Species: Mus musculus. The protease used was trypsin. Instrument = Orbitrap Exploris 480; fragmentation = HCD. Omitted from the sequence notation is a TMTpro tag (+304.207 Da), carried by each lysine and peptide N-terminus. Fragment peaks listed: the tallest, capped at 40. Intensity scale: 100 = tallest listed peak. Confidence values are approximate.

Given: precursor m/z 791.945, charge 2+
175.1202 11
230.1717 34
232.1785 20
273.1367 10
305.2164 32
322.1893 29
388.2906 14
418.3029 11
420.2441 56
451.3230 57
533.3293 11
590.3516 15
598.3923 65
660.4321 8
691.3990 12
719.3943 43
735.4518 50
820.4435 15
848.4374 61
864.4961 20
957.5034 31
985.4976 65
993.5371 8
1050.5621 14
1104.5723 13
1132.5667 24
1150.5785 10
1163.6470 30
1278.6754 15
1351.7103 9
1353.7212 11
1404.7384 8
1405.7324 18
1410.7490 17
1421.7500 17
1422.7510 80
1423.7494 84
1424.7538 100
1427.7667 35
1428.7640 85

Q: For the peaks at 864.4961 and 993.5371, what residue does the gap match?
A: For a gap of 129.0410, the match is glutamate (E), with residue mass 129.0426.

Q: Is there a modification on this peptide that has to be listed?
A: None to report.

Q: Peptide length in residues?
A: It has 8 residues.

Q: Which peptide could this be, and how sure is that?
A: DLGEEHFK (prob. 0.99)

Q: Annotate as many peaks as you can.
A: intact tag at 305.22; b1 at 420.24; y1 at 451.32; b2 at 533.33; b3 at 590.35; y2 at 598.39; a4 at 691.40; b4 at 719.39; y3 at 735.45; a5 at 820.44; b5 at 848.44; y4 at 864.50; a6 at 957.50; b6 at 985.50; y5 at 993.54; y6 at 1050.56; a7 at 1104.57; b7 at 1132.57; y7 at 1163.65

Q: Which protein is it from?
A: Albumin (ALB, P02769, Bos taurus), residues 37 to 44.

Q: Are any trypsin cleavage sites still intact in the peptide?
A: Zero missed sites.

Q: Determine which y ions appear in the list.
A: y1, y2, y3, y4, y5, y6 and y7.

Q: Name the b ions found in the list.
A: b1, b2, b3, b4, b5, b6 and b7.